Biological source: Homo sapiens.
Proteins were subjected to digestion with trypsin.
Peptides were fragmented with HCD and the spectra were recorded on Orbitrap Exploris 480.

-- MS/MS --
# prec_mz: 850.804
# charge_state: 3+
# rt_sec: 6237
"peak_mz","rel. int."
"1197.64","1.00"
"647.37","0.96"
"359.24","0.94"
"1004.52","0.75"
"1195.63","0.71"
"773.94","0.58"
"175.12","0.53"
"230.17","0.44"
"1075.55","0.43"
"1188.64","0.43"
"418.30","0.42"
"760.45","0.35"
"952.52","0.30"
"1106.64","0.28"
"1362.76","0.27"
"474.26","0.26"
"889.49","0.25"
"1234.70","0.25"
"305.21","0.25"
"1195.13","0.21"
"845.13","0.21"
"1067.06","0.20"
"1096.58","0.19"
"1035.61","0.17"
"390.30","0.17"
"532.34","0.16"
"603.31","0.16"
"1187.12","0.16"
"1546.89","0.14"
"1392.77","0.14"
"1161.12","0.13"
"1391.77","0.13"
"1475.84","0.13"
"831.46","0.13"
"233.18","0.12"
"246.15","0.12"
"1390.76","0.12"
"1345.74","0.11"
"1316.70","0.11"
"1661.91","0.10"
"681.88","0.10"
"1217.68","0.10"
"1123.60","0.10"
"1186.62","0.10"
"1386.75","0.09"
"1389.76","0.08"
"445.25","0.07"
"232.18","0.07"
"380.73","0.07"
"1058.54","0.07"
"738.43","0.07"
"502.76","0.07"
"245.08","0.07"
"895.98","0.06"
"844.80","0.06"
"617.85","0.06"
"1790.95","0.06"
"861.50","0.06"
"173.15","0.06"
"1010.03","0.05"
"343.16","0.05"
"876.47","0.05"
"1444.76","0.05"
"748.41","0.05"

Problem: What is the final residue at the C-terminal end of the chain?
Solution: R, that is, arginine.

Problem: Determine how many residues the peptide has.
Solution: Length: 17 residues.

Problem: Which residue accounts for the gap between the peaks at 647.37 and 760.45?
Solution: That is a gap of 113.08, so it matches leucine or isoleucine (L/I) (residue mass 113.08).

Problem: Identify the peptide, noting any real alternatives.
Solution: [TMTpro]-LNDLEDALQQAK[TMTpro]EDLAR
Posterior probability: 99%

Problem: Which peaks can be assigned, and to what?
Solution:
175.12  y1
246.15  y2
359.24  y3
474.26  y4
603.31  y5
1035.61  y6
1106.64  y7
1234.70  y8
617.85  y8²⁺
1362.76  y9
681.88  y9²⁺
1475.84  y10
738.43  y10²⁺
1546.89  y11
773.94  y11²⁺
1661.91  y12
831.46  y12²⁺
1790.95  y13
895.98  y13²⁺
952.52  y14²⁺
1010.03  y15²⁺
1067.06  y16²⁺
418.30  b1
532.34  b2
647.37  b3
760.45  b4
889.49  b5
1004.52  b6
1075.55  b7
1188.64  b8
1316.70  b9
1444.76  b10
1096.58  b14²⁺
1217.68  y8-NH3
1345.74  y9-NH3
390.30  a1
861.50  a5
844.80  parent-H2O³⁺
845.13  parent-NH3³⁺
245.08  int(ED)
343.16  int(NDL)
748.41  int(AK[TMTpro]ED)
305.21  whole tag

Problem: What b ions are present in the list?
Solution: b1, b2, b3, b4, b5, b6, b7, b8, b9, b10 and b14.